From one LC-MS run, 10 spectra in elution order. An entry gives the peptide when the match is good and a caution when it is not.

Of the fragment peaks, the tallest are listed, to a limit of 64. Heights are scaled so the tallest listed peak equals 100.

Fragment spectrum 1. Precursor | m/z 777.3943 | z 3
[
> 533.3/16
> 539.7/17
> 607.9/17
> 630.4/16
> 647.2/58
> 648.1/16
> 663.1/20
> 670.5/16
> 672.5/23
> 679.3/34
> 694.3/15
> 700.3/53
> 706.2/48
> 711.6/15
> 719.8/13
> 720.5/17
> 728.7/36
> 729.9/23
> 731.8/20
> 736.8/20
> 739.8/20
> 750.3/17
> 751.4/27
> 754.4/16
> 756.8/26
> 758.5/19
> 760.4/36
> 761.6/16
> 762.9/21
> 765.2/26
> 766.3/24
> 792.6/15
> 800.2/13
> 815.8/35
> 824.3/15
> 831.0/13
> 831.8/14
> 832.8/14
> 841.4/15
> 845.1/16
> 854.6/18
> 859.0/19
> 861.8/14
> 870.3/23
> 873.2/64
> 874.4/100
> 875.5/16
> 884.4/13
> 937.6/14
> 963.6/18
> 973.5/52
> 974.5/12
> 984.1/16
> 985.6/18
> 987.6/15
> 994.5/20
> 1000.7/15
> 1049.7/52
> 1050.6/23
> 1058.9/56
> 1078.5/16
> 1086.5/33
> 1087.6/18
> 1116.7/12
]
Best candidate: TIENKNASEEKLVNINENDR (secure, 99%)
PTMs: none; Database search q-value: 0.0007; Neutral mass: 2329.161 Da; Order not fixed by the main ion series: T1-I2, E3-K5, A7-S8, E17-D19
Ions assigned: 533.3 -> y4, 607.9 -> y10²⁺, 647.2 -> y5, 648.1 -> y5 13C, 672.5 -> y11²⁺, 679.3 -> b12²⁺, 700.3 -> b6, 706.2 -> y18³⁺, 728.7 -> b13²⁺, 736.8 -> y12²⁺, 754.4 -> b7-NH3, 760.4 -> y6, 761.6 -> y6 13C, 815.8 -> y14²⁺, 841.4 -> b8-NH3, 873.2 -> y15²⁺, 874.4 -> y7, 875.5 -> y7 13C, 973.5 -> y8, 974.5 -> y8 13C, 1058.9 -> y18²⁺, 1078.5 -> b19²⁺, 1086.5 -> y9, 1087.6 -> y9 13C

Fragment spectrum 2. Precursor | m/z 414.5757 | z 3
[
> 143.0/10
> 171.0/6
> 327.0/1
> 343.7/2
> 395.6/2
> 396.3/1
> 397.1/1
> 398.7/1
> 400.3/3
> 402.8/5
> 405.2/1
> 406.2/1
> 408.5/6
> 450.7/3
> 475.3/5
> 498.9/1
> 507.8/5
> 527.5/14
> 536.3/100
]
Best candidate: GLGNTLGNALRR (probable, 90%)
PTMs: none; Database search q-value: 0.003; Neutral mass: 1240.705 Da; Order not fixed by the main ion series: G1-L2, T5-L6, G7-R12
Ions assigned: 143.0 -> a2, 171.0 -> b2, 343.7 -> y6²⁺, 450.7 -> y8²⁺, 507.8 -> y9²⁺, 527.5 -> y10-H2O²⁺, 536.3 -> y10²⁺

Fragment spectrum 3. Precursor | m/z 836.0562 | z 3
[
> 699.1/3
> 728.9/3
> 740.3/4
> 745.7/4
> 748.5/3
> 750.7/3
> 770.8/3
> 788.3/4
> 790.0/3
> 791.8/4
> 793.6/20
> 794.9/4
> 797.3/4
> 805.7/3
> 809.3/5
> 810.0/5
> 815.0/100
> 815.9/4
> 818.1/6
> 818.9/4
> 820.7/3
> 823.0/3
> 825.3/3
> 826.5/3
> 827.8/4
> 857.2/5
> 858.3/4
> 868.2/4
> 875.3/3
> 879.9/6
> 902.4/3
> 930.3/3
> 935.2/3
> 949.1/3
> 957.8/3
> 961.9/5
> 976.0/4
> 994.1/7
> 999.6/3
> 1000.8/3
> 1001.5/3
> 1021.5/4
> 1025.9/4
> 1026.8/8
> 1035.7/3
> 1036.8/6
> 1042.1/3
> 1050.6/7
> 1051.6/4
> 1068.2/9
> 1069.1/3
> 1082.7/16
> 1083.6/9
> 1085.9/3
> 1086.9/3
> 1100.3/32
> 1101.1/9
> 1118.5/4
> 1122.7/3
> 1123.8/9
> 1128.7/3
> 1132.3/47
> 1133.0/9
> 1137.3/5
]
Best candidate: SM(+15.99)TSGRGTYQM(+15.99)QFNHYEIVPK (probable, 90%)
PTMs: oxidation on M2 and oxidation on M11; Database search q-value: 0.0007; Neutral mass: 2505.147 Da; Order not fixed by the main ion series: S1-H15, Y16-I18, P20-K21
Ions assigned: 748.5 -> y6, 1082.7 -> b18²⁺, 1132.3 -> b19²⁺

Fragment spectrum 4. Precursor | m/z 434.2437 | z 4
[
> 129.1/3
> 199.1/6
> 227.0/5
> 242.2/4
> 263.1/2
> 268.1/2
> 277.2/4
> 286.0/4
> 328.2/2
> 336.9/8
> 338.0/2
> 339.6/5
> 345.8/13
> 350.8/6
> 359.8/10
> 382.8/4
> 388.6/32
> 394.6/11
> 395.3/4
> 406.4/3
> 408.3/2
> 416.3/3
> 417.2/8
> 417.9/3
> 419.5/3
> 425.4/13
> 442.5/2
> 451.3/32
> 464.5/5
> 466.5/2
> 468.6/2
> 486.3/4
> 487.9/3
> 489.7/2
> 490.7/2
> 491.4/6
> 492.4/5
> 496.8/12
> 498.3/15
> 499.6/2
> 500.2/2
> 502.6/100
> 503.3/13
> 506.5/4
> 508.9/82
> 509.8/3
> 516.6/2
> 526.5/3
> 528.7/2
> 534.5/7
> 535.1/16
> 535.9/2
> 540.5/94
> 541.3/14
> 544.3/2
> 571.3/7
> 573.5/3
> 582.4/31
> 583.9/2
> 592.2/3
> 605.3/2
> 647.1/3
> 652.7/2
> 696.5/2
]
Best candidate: IKISEFDLNNEKVGK (probable, 95%)
PTMs: none; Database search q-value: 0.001; Neutral mass: 1732.946 Da; Order not fixed by the main ion series: I1-K2, I3-E5, N9-K15
Ions assigned: 242.2 -> b2, 359.8 -> b6²⁺, 388.6 -> y10³⁺, 394.6 -> y7²⁺, 417.2 -> b7²⁺, 425.4 -> b4-NH3, 451.3 -> y8²⁺, 498.3 -> y13³⁺, 508.9 -> y9²⁺, 535.1 -> y14-H2O³⁺, 571.3 -> b5, 582.4 -> y10²⁺

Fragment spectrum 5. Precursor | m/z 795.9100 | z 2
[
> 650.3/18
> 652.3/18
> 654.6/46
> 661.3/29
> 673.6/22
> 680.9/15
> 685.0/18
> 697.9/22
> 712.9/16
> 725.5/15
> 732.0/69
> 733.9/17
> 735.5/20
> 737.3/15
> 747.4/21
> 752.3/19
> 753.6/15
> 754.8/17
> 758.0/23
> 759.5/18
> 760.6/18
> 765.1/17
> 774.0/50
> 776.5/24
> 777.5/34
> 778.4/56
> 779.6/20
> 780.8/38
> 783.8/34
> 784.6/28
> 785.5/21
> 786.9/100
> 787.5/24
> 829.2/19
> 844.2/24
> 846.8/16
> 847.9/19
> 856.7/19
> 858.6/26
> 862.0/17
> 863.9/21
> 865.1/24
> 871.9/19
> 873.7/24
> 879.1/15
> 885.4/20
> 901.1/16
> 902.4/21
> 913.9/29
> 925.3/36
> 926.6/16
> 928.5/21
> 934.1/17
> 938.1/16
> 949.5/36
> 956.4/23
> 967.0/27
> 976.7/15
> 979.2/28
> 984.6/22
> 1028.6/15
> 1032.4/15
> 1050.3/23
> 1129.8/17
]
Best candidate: (-17.03)-QGDIFELTTRKDGK (uncertain, 60%)
Neutral mass: 1589.805 Da
Ions assigned: 654.6 -> y11²⁺, 786.9 -> precursor-H2O²⁺

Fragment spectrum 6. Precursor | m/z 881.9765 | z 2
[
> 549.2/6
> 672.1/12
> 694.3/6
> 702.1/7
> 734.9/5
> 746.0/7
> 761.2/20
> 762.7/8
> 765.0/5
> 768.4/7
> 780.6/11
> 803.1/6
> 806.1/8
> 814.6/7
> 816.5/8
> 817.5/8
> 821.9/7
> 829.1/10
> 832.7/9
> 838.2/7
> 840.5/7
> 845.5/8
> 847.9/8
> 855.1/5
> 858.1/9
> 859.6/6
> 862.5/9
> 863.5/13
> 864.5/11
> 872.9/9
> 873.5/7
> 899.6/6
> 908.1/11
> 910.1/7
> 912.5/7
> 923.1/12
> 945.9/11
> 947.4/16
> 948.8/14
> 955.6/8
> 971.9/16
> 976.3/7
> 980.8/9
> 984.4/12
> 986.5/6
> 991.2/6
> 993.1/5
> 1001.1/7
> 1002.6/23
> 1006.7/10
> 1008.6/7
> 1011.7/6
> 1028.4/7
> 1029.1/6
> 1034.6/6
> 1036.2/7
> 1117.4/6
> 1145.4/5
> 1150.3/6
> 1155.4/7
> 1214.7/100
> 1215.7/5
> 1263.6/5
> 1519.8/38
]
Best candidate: SFADKPGLADGFITVPK (secure, 99%)
PTMs: none; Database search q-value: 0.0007; Neutral mass: 1761.938 Da; Order not fixed by the main ion series: S1-F2, A3-D4, P6-L8, A9-D10, G11-V15, P16-K17
Ions assigned: 549.2 -> b5, 672.1 -> y13²⁺, 761.2 -> y7, 765.0 -> y15²⁺, 816.5 -> b8, 872.9 -> precursor-H2O²⁺, 947.4 -> y9, 984.4 -> b10-H2O, 1002.6 -> b10, 1214.7 -> y12, 1215.7 -> y12 13C, 1519.8 -> b15

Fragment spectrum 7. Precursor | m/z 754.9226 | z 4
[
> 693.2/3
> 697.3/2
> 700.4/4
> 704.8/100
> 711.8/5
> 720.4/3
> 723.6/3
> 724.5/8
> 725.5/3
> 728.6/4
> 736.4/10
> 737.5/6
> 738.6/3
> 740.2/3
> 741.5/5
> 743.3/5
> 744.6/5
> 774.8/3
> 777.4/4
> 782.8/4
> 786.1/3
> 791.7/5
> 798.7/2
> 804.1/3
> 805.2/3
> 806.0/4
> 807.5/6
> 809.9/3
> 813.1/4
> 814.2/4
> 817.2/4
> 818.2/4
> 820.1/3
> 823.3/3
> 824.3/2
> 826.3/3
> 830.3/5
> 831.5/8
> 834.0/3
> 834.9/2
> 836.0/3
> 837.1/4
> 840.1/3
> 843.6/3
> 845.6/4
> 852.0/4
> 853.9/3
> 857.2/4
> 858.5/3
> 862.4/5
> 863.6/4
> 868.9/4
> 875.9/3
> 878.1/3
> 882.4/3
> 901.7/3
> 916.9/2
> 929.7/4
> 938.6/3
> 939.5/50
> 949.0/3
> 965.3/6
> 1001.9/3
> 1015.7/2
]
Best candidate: none found
Neutral mass: 3015.661 Da

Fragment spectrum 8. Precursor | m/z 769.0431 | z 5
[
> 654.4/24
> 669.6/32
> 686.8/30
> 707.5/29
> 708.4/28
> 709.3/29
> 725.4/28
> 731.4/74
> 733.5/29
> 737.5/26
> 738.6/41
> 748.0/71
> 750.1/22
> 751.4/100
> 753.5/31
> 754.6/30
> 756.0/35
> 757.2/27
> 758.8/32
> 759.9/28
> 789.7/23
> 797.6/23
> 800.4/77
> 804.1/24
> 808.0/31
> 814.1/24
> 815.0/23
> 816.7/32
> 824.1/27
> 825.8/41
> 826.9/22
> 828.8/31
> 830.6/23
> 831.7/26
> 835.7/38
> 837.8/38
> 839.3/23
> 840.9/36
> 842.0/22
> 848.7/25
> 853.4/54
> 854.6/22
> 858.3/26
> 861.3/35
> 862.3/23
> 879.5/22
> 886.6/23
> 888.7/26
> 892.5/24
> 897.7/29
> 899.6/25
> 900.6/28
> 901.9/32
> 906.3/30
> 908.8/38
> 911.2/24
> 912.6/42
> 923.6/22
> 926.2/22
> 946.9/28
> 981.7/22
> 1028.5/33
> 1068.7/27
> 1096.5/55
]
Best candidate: MKGILGKKVGMSQLFTTEGIAIPVSIIEVPENIVTK (favoured, 70%)
Neutral mass: 3840.179 Da
Ions assigned: 800.4 -> y7, 899.6 -> y8, 911.2 -> b17²⁺, 946.9 -> y18²⁺, 1028.5 -> y9, 1096.5 -> b21²⁺

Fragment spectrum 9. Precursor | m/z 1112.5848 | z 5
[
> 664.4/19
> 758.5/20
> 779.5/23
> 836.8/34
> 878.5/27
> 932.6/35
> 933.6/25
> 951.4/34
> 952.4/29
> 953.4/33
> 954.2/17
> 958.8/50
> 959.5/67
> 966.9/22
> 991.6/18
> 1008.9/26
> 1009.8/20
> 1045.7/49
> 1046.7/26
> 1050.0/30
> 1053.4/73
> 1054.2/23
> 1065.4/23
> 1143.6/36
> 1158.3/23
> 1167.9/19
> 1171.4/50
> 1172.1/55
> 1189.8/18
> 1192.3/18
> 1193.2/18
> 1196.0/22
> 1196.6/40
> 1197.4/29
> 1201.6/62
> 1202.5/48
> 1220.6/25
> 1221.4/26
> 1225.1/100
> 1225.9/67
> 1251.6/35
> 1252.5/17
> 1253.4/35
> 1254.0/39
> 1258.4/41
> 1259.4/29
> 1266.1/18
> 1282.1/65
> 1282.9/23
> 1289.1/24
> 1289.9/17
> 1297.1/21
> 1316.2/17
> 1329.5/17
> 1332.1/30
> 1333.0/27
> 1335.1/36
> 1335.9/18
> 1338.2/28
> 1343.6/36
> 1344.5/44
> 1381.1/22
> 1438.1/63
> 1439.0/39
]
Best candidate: unknown
Neutral mass: 5557.888 Da

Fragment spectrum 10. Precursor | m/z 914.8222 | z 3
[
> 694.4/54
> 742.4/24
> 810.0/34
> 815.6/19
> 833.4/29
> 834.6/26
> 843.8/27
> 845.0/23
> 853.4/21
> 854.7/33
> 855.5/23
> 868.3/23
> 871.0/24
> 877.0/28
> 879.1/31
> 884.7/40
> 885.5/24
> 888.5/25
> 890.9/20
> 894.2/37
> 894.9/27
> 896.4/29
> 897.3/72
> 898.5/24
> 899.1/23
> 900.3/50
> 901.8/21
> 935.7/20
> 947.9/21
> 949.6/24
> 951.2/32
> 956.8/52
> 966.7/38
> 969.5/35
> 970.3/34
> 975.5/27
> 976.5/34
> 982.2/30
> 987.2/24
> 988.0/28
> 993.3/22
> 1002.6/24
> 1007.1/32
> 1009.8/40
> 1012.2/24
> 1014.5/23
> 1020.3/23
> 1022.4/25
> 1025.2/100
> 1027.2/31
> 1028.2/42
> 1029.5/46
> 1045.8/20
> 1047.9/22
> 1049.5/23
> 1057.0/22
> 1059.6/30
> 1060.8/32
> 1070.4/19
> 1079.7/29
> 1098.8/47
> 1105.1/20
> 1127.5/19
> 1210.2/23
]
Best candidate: LLAPGTDAIQLLIEEKITEFGSANQA (uncertain, 40%)
Neutral mass: 2741.445 Da
Ions assigned: 694.4 -> y7, 1002.6 -> y18²⁺, 1025.2 -> b19²⁺, 1098.8 -> b20²⁺

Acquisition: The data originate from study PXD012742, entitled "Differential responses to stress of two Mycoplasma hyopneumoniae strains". Species listed for the study: Mesomycoplasma hyopneumoniae J and Mesomycoplasma hyopneumoniae 7448. The study compares proteome responses to heat and oxidative stress between a pathogenic (7448) and a non-pathogenic (J) strain of Mycoplasma hyopneumoniae. Cultures of each strain were grown under control or stress conditions, with biological replicates each analysed twice by LC-MS/MS. Experimental condition: strain: 7448; treatment: control (no stress). For digestion, trypsin was used. Fragment spectra were generated by CID and measured on LTQ Orbitrap Elite. The fragment scans are low resolution (about ±0.5 m/z).